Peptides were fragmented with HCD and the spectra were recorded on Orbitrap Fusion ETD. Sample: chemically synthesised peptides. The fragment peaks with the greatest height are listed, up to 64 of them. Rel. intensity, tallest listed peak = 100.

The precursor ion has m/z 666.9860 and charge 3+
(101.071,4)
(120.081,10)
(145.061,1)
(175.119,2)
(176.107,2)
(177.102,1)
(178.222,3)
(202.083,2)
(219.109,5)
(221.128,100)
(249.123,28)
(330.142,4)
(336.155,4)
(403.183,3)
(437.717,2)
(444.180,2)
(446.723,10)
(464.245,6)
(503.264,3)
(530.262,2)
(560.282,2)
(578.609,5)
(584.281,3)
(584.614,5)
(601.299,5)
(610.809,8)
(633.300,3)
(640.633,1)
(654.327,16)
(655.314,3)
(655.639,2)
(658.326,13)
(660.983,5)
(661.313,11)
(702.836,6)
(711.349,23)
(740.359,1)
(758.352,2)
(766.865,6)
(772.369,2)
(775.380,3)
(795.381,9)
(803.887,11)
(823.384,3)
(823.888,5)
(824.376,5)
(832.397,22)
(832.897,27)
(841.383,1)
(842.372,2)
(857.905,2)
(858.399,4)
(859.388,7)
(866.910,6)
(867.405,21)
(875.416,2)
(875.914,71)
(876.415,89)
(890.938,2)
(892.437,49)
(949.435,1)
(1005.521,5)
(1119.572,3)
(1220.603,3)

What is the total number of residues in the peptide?
19 residues in total.

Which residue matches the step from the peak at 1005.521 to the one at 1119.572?
The spacing of 114.051 matches asparagine (N), whose residue mass is 114.043.

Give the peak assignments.
175.119 = y1 +R, 464.245 = y4 +STT, 601.299 = y5 +H, 658.326 = y6 +G, 795.381 = y7 +H, 892.437 = y8 +P, 446.723 = y8++, 1005.521 = y9 +L, 503.264 = y9++, 1119.572 = y10 +N, 560.282 = y10++, 1220.603 = y11 +T, 610.809 = y11++, 654.327 = y12++ +S, 711.349 = y13++ +N, 775.380 = y14++ +Q, 803.887 = y15++ +G, 832.397 = y16++ +G, 875.914 = y17++ +S, 633.300 = y18+++ +F, 249.123 = b2 +TF, 336.155 = b3 +S, 584.281 = y5-NH3, 875.416 = y8-NH3, 437.717 = y8-H2O++, 702.836 = y13-NH3++, 766.865 = y14-NH3++, 823.384 = y16-H2O++, 823.888 = y16-NH3++, 866.910 = y17-H2O++, 867.405 = y17-NH3++, 221.128 = a2, 660.983 = prec-H2O+++, 661.313 = prec-NH3+++, 145.061 = int. SG, 202.083 = int. NS, 330.142 = int. QNS, 101.071 = imm. Q, 120.081 = imm. F, 824.376 = y16-NH3++ M+1, 832.897 = y16++ M+1, 876.415 = y17++ M+1

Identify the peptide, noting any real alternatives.
TFSGGQNSTNLPHGHSTTR
Confidence: very high